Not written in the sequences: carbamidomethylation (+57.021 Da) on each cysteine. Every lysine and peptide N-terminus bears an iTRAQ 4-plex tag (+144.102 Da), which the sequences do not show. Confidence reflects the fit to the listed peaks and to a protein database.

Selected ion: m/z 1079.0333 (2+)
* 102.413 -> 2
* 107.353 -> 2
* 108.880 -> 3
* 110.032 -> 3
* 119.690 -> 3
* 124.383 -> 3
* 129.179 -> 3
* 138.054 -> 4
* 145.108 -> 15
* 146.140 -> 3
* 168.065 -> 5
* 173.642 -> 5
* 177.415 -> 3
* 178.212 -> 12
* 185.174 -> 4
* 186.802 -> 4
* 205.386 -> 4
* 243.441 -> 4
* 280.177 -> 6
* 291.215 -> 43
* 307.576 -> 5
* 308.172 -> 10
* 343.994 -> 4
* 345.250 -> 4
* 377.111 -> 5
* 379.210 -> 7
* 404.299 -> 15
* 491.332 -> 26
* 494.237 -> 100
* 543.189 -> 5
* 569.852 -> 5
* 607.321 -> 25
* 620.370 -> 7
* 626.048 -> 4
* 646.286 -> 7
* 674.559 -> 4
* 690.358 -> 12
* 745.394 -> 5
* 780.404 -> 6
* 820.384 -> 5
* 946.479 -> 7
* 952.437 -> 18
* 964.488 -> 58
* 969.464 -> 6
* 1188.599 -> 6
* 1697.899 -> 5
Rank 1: YADLTEDQLPSCESLK
Confidence in the match: almost certain, 99%
PTMs: only the fixed ones
Elemental formula: C87[13C]6H149N21[15N]2O33S
Monoisotopic mass: 2156.0551 Da
Precursor error: -1.4 ppm
Cleavages seen: 11 of 15
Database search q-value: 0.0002
Protein match: Phosphoglycerate mutase 1 (Pgam1, Q9DBJ1)
Location: 142-157
Protein's organism: Mus musculus
Residues the ladder does not order: T5-D7, Q8-L9, P10-S11
Ions assigned:
291.22	y1 +K
404.30	y2 +L
491.33	y3 +S
620.37	y4 +E
780.40	y5 +C
964.49	y7 +PS
308.17	b1 +Y
379.21	b2 +A
494.24	b3 +D
607.32	b4 +L
952.44	b7 +TED
946.48	y7-H2O
1188.60	y9-NH3
690.36	b5-H2O
280.18	a1
377.11	internal SCE
145.11	tag ion

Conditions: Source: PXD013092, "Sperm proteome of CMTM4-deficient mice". Species: Mus musculus. Sample conditions: material: sperm; itraq mix: Cmtm4 knockout and wild type. The peptides result from digestion with trypsin. The peptides were measured on Q Exactive.